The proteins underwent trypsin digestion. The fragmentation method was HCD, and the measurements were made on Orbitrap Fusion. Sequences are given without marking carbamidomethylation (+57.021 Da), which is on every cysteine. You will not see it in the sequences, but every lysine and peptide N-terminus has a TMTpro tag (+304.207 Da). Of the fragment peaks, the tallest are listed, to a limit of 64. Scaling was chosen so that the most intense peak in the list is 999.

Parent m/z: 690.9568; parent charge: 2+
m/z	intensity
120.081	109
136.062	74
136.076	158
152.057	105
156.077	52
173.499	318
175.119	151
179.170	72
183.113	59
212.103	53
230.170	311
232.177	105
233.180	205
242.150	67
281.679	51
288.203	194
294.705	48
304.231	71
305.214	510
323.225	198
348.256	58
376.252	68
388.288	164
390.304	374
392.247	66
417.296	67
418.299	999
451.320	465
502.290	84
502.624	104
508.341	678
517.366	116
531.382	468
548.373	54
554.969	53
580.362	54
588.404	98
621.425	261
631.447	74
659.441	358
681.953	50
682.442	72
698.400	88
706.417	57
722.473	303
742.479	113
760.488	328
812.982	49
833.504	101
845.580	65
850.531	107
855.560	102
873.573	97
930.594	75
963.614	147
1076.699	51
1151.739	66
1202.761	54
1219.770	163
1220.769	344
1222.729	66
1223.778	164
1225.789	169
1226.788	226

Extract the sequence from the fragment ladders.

Neutral mass 1379.899 Da (precursor m/z 690.9568, 2+).

The y ions, taken from the C-terminus, build up from water plus a proton (19.018):
y1 451.320: +432.302 = K(+304.21)
y2 508.341: +57.021 = G
y3 621.425: +113.084 = L/I
y4 722.473: +101.048 = T
y5 850.531: +128.058 = Q
y6 963.614: +113.083 = L/I
What remains between the final y ion and the whole peptide (MH+)? 417.29 = L/I with the terminal +304.21

b ions: N-terminus first, starting mass one proton (1.007):
b1 418.299: +417.292 = L/I with the terminal +304.21
b2 531.382: +113.083 = L/I
b3 659.441: +128.059 = Q
b4 760.488: +101.047 = T
b5 873.573: +113.085 = L/I
b6 930.594: +57.021 = G
Delta mass, final b ion to full peptide (MH+ minus water): 432.30 = K(+304.21)

Assigned peptide LLQTIGK, theoretical mass 1379.900 Da. Note that the steps do not separate L from I.

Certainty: very strong, 99%
Annotation:
- 242.150: LQ internal
- 305.214: intact tag
- 390.304: a(1)
- 418.299: b(1)
- 451.320: y(1)
- 508.341: y(2)
- 531.382: b(2)
- 621.425: y(3)
- 631.447: a(3)
- 659.441: b(3)
- 681.953: precursor-H2O++
- 682.442: precursor-NH3++
- 722.473: y(4)
- 742.479: b(4)-H2O
- 760.488: b(4)
- 833.504: y(5)-NH3
- 845.580: a(5)
- 850.531: y(5)
- 855.560: b(5)-H2O
- 873.573: b(5)
- 930.594: b(6)
- 963.614: y(6)